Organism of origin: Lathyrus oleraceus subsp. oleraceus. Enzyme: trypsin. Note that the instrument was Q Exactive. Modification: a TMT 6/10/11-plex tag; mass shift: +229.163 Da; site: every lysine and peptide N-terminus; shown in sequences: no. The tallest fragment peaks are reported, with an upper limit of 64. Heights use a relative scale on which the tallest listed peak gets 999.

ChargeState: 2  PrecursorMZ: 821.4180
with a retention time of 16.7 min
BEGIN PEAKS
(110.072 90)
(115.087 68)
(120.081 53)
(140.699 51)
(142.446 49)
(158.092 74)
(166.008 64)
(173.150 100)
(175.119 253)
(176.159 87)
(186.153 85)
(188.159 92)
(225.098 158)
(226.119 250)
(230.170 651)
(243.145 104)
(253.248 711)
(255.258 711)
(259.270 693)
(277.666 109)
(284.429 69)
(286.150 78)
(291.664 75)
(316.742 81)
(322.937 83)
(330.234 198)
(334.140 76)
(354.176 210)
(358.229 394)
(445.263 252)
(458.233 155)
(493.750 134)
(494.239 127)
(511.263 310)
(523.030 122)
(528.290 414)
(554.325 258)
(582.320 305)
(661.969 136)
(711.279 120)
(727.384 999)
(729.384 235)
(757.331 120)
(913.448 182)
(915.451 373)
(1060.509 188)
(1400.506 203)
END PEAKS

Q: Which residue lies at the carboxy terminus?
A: Arginine, symbol R.

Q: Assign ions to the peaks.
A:
175.119 → y_1 +R
528.290 → y_4 +PQQ
727.384 → y_6 +AQ
913.448 → y_8 +AD
1060.509 → y_9 +F
358.229 → b_1 +Q
445.263 → b_2 +S
582.320 → b_3 +H
729.384 → b_4 +F
915.451 → b_6 +AD
458.233 → b_6++
493.750 → b_7++ +A
158.092 → y_1-NH3
286.150 → y_2-NH3
511.263 → y_4-NH3
330.234 → a_1
554.325 → a_3
225.098 → int(SH)
226.119 → int(QP)
334.140 → int(FAD)
354.176 → int(QPQ)
110.072 → immonium H
120.081 → immonium F
230.170 → whole tag

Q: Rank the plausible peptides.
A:
1. QSHFADAQPQQR - firm, 99%

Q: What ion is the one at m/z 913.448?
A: That's y_8 at m/z 913.448, in other words the last 8 residues (ADAQPQQR), charge 1+.

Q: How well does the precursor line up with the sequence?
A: With a calculated m/z of 821.4184, the error comes to -0.5 ppm.

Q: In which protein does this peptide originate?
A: Vicilin (P13918, Pisum sativum), residues 434 to 445; number of other genes with the same peptide: 3.